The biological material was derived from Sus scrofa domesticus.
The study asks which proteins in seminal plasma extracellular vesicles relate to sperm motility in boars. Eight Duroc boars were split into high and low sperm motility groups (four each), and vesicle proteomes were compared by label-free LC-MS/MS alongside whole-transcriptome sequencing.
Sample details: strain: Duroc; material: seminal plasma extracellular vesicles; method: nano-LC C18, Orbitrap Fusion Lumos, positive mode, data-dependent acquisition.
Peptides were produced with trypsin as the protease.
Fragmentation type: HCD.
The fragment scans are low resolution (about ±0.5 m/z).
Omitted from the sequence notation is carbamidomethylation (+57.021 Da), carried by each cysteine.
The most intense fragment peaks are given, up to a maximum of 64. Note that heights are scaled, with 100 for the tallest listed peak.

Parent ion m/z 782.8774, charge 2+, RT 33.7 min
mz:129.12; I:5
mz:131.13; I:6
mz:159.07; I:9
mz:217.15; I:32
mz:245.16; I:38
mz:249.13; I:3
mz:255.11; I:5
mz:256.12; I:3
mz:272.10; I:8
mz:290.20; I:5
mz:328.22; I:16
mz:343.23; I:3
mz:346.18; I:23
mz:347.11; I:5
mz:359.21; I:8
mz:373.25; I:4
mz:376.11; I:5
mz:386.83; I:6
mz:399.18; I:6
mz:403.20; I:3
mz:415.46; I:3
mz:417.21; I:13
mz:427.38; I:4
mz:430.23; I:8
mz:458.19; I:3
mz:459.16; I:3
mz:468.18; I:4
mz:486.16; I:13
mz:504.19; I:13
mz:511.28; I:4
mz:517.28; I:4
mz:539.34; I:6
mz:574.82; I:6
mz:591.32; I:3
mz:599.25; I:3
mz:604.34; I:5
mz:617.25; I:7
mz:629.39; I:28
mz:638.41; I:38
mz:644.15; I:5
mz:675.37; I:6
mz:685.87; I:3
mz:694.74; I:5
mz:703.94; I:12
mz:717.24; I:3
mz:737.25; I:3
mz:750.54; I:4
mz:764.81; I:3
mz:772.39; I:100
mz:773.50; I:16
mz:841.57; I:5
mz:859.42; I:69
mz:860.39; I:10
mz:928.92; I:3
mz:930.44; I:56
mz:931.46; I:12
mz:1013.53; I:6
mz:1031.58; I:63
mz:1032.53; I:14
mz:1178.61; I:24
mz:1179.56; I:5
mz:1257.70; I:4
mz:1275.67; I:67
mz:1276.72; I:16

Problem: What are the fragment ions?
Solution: {"y4": 430.23, "y5": 517.28, "y6": 604.34, "y7": 675.37, "y8": 772.39, "y8^2+": 386.83, "y9": 859.42, "y10": 930.44, "y11": 1031.58, "y12": 1178.61, "y13": 1275.67, "y13^2+": 638.41, "y14^2+": 703.94, "b2": 159.07, "b3": 290.20, "y2-NH3": 255.11, "y11-H2O": 1013.53, "y13-H2O": 1257.70, "y13-H2O^2+": 629.39, "b6-H2O": 617.25, "a2": 131.13, "b3-H2O or y2": 272.10, "y8 iso1": 773.50, "y9 iso1": 860.39, "y10 iso1": 931.46, "y11 iso1": 1032.53, "y12 iso1": 1179.56, "y13 iso1": 1276.72}

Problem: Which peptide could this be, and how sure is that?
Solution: SAMPFTASPASSASPR (0.99)

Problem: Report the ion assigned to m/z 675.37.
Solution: It is y7 at m/z 675.37: the last 7 residues (ASSASPR), charge 1+.

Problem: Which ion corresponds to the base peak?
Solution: The peak at m/z 772.39 is assigned to y8, which represents the last 8 residues (PASSASPR), charge 1+.

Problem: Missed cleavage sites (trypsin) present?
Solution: No, none.

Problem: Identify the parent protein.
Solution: PDZ and LIM domain 1 (PDLIM1, A0A8D1IC98), residues 294 to 309 (shared; other genes: 3).